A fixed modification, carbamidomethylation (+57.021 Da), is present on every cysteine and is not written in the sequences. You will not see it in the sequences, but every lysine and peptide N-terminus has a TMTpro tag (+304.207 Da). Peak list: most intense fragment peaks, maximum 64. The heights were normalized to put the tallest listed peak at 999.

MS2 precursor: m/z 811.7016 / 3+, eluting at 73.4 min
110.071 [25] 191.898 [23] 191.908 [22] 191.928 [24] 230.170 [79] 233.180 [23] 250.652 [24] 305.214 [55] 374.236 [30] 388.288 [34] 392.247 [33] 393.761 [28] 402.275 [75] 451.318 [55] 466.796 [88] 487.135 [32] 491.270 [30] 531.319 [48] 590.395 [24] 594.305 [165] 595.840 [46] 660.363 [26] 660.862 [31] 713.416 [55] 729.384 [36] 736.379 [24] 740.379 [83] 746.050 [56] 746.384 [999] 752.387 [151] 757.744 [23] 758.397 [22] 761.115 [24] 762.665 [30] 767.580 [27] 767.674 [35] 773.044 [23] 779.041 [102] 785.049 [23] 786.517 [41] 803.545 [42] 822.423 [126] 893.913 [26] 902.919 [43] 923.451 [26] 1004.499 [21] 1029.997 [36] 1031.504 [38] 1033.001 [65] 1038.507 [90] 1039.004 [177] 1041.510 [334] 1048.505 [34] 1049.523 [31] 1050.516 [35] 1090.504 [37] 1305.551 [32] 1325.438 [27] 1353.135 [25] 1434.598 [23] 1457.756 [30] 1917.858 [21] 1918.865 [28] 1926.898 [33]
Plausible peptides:
1. SSDWS[+79.9663]S[+79.9663]EEEEPVRK (confidence 95%)
Elemental formula: C85[13C]14H157N21[15N]4O41P2
Theoretical neutral mass: 2432.0795 Da
Cleavages seen: 8 of 13
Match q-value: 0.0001
Fragment matches:
110.071 [25](none) 191.898 [23](none) 191.908 [22](none) 191.928 [24](none) 230.170 [79](none) 233.180 [23](none) 250.652 [24](none) 305.214 [55](cleaved tag) 374.236 [30](none) 388.288 [34](none) 392.247 [33](b1) 393.761 [28](y4-NH3^2) 402.275 [75](y4^2) 451.318 [55](y1) 466.796 [88](y5^2) 487.135 [32](none) 491.270 [30](none) 531.319 [48](y6^2) 590.395 [24](y2-NH3) 594.305 [165](b3) 595.840 [46](y7^2) 660.363 [26](y8^2) 660.862 [31](y8^2 M+1) 713.416 [55](none) 729.384 [36](none) 736.379 [24](none) 740.379 [83](none) 746.050 [56](none) 746.384 [999](none) 752.387 [151](none) 757.744 [23](none) 758.397 [22](none) 761.115 [24](none) 762.665 [30](none) 767.580 [27](none) 767.674 [35](none) 773.044 [23](none) 779.041 [102](prec-H3PO4^3) 785.049 [23](none) 786.517 [41](y4-NH3) 803.545 [42](y4) 822.423 [126](none) 893.913 [26](none) 902.919 [43](none) 923.451 [26](none) 1004.499 [21](none) 1029.997 [36](none) 1031.504 [38](none) 1033.001 [65](none) 1038.507 [90](none) 1039.004 [177](none) 1041.510 [334](none) 1048.505 [34](none) 1049.523 [31](none) 1050.516 [35](none) 1090.504 [37](none) 1305.551 [32](none) 1325.438 [27](none) 1353.135 [25](none) 1434.598 [23](none) 1457.756 [30](none) 1917.858 [21](none) 1918.865 [28](none) 1926.898 [33](none)

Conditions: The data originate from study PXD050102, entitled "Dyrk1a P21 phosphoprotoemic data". Taxonomy: Mus musculus. Sample conditions: material: whole brain; time: postnatal day 21; extract: phosphopeptide immunoaffinity enrichment. Proteins were digested with trypsin. Fragmentation by HCD; spectra measured on Orbitrap Fusion.